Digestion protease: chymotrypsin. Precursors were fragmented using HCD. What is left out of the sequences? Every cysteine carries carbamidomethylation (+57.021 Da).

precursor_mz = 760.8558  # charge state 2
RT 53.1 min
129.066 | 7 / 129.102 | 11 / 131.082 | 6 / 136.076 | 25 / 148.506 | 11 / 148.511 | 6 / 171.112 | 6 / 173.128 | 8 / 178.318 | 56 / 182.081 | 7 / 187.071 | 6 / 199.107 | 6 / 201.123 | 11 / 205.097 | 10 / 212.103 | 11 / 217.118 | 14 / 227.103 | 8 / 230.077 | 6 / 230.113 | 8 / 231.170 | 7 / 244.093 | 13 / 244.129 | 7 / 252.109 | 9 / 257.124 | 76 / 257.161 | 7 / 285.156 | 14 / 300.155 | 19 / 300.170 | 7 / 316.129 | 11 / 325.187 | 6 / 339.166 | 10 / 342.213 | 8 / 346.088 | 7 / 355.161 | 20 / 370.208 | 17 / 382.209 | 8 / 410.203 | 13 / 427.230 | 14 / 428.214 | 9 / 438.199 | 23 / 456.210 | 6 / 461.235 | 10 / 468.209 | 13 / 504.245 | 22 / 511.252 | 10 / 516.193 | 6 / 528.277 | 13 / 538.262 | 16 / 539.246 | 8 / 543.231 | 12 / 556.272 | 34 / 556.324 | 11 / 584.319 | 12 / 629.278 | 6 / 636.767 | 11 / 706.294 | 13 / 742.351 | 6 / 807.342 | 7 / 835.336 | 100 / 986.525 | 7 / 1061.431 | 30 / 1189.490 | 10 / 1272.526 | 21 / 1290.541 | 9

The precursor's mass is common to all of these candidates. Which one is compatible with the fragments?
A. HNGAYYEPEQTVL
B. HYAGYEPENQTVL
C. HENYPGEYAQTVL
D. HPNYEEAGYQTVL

A, that is, HNGAYYEPEQTVL. Matches among the b and y ions: 8 for A, 4 for B, 4 for C and 4 for D.

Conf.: secure
Ion assignments: 231.170 y2, 252.109 b2, 543.231 b5, 706.294 b6, 835.336 b7, 1061.431 b9, 1189.490 b10, 1290.541 b11, 1272.526 b11-H2O, 636.767 b11-H2O++, 807.342 a7, 355.161 int PEQ, 456.210 int PEQT, 136.076 immonium Y